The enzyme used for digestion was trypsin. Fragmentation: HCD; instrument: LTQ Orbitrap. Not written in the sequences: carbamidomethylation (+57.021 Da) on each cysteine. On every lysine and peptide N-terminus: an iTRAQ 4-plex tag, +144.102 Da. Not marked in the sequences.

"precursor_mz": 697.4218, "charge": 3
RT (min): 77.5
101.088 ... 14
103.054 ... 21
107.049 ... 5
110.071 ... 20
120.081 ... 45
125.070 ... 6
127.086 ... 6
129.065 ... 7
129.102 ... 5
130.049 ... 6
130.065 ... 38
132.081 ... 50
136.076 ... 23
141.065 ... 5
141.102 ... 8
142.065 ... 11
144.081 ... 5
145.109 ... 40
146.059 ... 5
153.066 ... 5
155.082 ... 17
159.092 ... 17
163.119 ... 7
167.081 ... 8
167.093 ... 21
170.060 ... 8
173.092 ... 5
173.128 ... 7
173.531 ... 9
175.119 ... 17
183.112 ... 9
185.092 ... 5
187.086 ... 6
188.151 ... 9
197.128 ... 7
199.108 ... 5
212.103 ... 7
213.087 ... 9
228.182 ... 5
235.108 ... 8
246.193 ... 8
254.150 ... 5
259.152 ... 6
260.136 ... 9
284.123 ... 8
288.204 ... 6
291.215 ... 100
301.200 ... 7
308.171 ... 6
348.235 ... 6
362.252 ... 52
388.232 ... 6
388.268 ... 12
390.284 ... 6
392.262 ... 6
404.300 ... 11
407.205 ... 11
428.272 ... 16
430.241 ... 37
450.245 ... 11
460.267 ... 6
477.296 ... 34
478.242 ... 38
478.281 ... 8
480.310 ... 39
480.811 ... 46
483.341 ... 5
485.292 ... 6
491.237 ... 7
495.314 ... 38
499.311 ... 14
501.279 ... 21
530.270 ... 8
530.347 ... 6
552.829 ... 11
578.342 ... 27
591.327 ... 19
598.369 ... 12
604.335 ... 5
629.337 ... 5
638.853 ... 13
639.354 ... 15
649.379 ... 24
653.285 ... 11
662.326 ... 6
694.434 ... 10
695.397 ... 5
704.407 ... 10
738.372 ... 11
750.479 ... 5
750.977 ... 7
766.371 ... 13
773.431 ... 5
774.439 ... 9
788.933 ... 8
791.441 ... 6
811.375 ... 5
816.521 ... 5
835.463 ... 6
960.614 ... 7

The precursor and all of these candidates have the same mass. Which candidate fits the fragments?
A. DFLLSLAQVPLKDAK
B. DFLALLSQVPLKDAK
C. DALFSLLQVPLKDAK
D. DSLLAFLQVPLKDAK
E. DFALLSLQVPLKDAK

E. Matching b and y ions: 5 for A, 8 for B, 7 for C, 5 for D and 10 for E.

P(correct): 0.99
Peak labels: 291.215 y1, 362.252 y2, 480.310 y6²⁺, 750.479 y11²⁺, 260.136 b1, 407.205 b2, 478.242 b3, 591.327 b4, 704.407 b5, 791.441 b6, 773.431 b6-H2O, 450.245 a3, 483.341 int PLK, 598.369 int PLKD, 120.081 imm F, 145.109 cleaved tag, 480.811 y6²⁺+i, 750.977 y11²⁺+i